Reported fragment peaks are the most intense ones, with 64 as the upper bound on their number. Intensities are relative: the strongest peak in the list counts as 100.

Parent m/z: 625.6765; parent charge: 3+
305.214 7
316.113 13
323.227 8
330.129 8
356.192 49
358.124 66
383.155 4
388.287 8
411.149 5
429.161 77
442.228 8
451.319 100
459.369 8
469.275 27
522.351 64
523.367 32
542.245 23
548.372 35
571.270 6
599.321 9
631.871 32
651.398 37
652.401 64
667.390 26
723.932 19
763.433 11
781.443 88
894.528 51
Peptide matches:
1. (ac)-ADEALAGLDEGALRK(tmtpro) 0.90
Mods: acetylation on the N-terminus and a TMTpro tag on K15
Elemental formula: C74[13C]7H136N20[15N]2O28
Mass error: +0.4 ppm
Share of listed intensity explained: 43%
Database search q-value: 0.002
What each peak is: 305.21 -> cleaved tag, 316.11 -> int. DEA, 330.13 -> a3, 358.12 -> b3, 411.15 -> b4-H2O, 429.16 -> b4, 451.32 -> y1, 542.25 -> b5, 631.87 -> y9 2+, 667.39 -> y10 2+, 723.93 -> y11 2+

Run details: The sample material stems from Homo sapiens. Sample details: run type: fraction series; extract: whole proteome (no phospho-enrichment); tmt channels: vehicle (DMSO) or ALK inhibitor (AL1), monoculture or coculture with fibroblasts, 4 replicates each; fraction: 05. Protease for the digest: trypsin. Run on Q Exactive.